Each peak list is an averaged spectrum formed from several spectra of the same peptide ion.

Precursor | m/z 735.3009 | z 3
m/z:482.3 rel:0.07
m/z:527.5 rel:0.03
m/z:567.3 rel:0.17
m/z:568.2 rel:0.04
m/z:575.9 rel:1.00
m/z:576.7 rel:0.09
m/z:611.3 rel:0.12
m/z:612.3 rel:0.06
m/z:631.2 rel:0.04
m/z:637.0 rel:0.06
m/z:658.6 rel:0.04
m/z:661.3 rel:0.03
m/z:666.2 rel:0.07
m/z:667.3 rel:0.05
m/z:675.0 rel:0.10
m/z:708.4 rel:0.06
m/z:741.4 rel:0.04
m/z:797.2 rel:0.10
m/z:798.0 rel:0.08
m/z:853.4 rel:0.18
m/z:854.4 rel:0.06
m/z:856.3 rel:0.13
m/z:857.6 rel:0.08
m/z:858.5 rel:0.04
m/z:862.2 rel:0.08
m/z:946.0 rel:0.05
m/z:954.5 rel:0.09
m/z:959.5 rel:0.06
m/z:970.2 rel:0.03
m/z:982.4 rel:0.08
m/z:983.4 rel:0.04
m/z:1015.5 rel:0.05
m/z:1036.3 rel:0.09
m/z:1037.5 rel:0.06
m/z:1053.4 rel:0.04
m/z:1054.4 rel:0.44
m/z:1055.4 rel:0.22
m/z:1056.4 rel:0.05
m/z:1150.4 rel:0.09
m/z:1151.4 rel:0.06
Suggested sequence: M[Oxidation]FWMEDPTPAENQEC[Carbamidomethyl]FR
Match confidence: about even, 60%
Competing matches: MFWM[Oxidation]EDPTPAENQEC[Carbamidomethyl]FR, less likely, 35%
The fragments leave the site open.
Protein's organism: Escherichia coli
Ions assigned, assuming the first:
m/z:482.3 rel:0.07 ann:y_3
m/z:527.5 rel:0.03 ann:?
m/z:567.3 rel:0.17 ann:?
m/z:568.2 rel:0.04 ann:?
m/z:575.9 rel:1.00 ann:y_9++
m/z:576.7 rel:0.09 ann:?
m/z:611.3 rel:0.12 ann:y_4
m/z:612.3 rel:0.06 ann:?
m/z:631.2 rel:0.04 ann:?
m/z:637.0 rel:0.06 ann:?
m/z:658.6 rel:0.04 ann:?
m/z:661.3 rel:0.03 ann:?
m/z:666.2 rel:0.07 ann:?
m/z:667.3 rel:0.05 ann:?
m/z:675.0 rel:0.10 ann:y_11++
m/z:708.4 rel:0.06 ann:?
m/z:741.4 rel:0.04 ann:b_5
m/z:797.2 rel:0.10 ann:b_13++ or y_13++
m/z:798.0 rel:0.08 ann:?
m/z:853.4 rel:0.18 ann:y_6
m/z:854.4 rel:0.06 ann:y_6 isotope
m/z:856.3 rel:0.13 ann:b_6
m/z:857.6 rel:0.08 ann:?
m/z:858.5 rel:0.04 ann:?
m/z:862.2 rel:0.08 ann:?
m/z:946.0 rel:0.05 ann:?
m/z:954.5 rel:0.09 ann:?
m/z:959.5 rel:0.06 ann:?
m/z:970.2 rel:0.03 ann:?
m/z:982.4 rel:0.08 ann:y_7
m/z:983.4 rel:0.04 ann:y_7 isotope
m/z:1015.5 rel:0.05 ann:b_16++
m/z:1036.3 rel:0.09 ann:?
m/z:1037.5 rel:0.06 ann:?
m/z:1053.4 rel:0.04 ann:y_8
m/z:1054.4 rel:0.44 ann:b_8
m/z:1055.4 rel:0.22 ann:b_8 isotope
m/z:1056.4 rel:0.05 ann:?
m/z:1150.4 rel:0.09 ann:y_9
m/z:1151.4 rel:0.06 ann:?

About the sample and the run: Species: Escherichia coli. Fragmentation by CID. Expect fragment mass errors of up to 0.5 m/z.